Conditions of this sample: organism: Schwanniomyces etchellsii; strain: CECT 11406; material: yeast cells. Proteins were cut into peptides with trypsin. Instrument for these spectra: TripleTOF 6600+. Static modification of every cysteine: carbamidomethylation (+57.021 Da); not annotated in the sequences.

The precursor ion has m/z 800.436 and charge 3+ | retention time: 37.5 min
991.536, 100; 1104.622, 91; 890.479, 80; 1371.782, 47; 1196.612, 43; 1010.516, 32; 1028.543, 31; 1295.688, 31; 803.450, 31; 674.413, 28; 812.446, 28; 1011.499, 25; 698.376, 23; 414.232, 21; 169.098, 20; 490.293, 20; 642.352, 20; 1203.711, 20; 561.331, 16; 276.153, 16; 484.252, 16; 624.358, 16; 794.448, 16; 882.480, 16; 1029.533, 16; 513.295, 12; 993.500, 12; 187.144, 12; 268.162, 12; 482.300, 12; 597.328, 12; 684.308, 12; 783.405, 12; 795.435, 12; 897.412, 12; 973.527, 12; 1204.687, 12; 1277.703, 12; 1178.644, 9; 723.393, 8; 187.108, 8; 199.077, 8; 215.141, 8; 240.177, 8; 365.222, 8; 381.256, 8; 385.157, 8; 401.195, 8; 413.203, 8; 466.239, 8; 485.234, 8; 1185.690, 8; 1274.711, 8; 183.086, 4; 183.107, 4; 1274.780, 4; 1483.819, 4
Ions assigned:
991.54  y9
1104.62  y10
890.48  y8
1371.78  y13
1196.61  b12
1010.52  b10-H2O
1028.54  b10
1295.69  b13
803.45  y7
674.41  y6
812.45  b8
1011.50  b10-NH3
414.23  b4
169.10  b2-H2O
490.29  y4
642.35  b6
561.33  y5
276.15  y2
794.45  b8-H2O
513.30  b5
187.14  internal IT-CO
482.30  internal PAVIT
795.44  b8-NH3
973.53  y9-H2O
187.11  b2
215.14  internal IT
1185.69  y11-H2O
1274.71  y12
Top hit: VSLNVEGLSEPAVITSELATIEK
Assignment confidence: almost certain
Mods: none; Elemental formula: C105H179N25O38; Theoretical neutral mass: 2398.2843 Da; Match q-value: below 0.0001; Measured neutral mass: 2398.286 Da